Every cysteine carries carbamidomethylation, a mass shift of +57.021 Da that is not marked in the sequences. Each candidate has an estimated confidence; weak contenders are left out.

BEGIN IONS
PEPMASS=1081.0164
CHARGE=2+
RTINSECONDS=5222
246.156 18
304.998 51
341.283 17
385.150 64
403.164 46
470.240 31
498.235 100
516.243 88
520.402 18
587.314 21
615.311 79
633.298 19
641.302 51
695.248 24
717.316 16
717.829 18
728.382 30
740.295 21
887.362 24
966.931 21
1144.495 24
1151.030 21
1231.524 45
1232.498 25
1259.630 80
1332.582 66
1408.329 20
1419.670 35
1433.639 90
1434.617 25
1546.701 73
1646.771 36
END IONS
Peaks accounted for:
mz,ion
246.16,y2
641.30,y5
887.36,y7
1144.50,y10
1231.52,y11
1332.58,y12
1433.64,y13
717.32,y13^2+
1546.70,y14
403.16,b4
516.24,b5
615.31,b6
385.15,b4-H2O
498.24,b5-H2O
587.31,a6
Rank 1: [Gln->pyro-Glu]-QFGSLVLTTSSGIMDHEEAR (confidence 99%)
PTMs: cyclisation to pyroglutamate on the N-terminus; Calculated mass: 2160.0157 Da; Precursor error: +1.2 ppm; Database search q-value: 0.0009

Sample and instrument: The digestion used trypsin. Run on Q Exactive HF-X, fragmented with HCD.